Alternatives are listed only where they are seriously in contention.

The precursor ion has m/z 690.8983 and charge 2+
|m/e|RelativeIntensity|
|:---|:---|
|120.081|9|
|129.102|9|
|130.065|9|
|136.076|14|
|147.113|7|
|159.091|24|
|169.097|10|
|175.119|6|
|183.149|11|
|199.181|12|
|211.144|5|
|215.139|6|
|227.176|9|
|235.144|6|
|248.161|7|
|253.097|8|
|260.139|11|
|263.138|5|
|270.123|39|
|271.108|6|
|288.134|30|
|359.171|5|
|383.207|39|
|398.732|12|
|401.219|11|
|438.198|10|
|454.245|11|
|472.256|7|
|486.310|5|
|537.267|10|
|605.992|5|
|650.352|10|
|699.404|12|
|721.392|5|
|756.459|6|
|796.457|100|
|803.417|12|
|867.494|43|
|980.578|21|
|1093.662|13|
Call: WTIIAPPQDVIK
ID confidence: near certain, 99%
Close rivals: n/a
Modified residues: none
Calculated monoisotopic mass: 1379.7813 Da
Precursor error: +0.6 ppm
Matched intensity: 76%
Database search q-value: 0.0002
From protein: Cubilin (PSYICH_LOCUS4490, A0A9P0G9V9)
Marked peaks:
147.113 y1
699.404 y6
796.457 y7
398.732 y7++
867.494 y8
980.578 y9
1093.662 y10
288.134 b2
401.219 b3
129.102 y1-H2O
270.123 b2-H2O
383.207 b3-H2O
260.139 a2
169.097 AP internal
199.181 II-CO internal
215.139 TI internal
227.176 II internal
438.198 PPQD internal
537.267 PPQDV internal
650.352 PPQDVI internal
159.091 imm W

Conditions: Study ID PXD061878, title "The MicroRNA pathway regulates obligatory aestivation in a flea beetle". The sample was prepared from Psylliodes chrysocephalus. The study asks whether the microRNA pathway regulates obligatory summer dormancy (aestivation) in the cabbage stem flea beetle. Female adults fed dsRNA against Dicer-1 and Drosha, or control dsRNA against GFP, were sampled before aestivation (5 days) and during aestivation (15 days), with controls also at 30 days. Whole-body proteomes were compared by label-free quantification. Sample details: material: whole body, adult females (pool of 4). The proteins underwent trypsin digestion. Mass spectrometer Q Exactive, fragmentation HCD.